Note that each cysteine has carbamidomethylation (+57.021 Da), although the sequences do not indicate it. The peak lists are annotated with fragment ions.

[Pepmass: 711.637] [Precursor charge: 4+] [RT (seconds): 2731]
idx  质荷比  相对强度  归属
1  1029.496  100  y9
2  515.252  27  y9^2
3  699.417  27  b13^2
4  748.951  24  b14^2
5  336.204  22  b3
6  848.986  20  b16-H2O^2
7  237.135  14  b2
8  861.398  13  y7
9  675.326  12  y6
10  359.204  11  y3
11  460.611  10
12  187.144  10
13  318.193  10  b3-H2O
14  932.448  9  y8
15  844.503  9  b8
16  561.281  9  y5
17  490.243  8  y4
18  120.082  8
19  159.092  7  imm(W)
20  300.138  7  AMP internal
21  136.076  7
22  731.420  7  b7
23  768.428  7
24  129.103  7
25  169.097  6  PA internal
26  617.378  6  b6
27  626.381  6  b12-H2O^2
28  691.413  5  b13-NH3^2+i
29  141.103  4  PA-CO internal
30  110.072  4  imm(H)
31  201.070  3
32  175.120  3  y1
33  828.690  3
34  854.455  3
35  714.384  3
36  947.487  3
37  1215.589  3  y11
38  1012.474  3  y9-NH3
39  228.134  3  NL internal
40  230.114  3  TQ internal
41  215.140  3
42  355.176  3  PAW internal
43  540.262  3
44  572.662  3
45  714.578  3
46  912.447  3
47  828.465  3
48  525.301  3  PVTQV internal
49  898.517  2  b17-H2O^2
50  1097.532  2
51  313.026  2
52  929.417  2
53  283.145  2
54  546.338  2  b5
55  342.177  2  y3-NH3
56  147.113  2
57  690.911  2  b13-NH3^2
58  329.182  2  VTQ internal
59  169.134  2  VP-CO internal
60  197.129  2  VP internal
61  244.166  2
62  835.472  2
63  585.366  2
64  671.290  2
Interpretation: HVVPLANLKPVTQVMSVPAWNAMPSR with an M+1 precursor
Est. probability: 0.90
Elemental formula: C128H208N36O33S2
Monoisotopic mass: 2841.5146 Da
Explained intensity: 80%
Bonds covered: 17 of 25
Source protein: UDP-N-acetylglucosamine transferase subunit ALG13 (ALG13, Q9NP73)
Location: 535-560
Protein's organism: Homo sapiens
Order taken from the database: H1-V2, P4-L5, K9-Q13, S16-V17, P24-S25

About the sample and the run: The sample is from Homo sapiens. Digest: trypsin. Tandem mass spectra were obtained by HCD.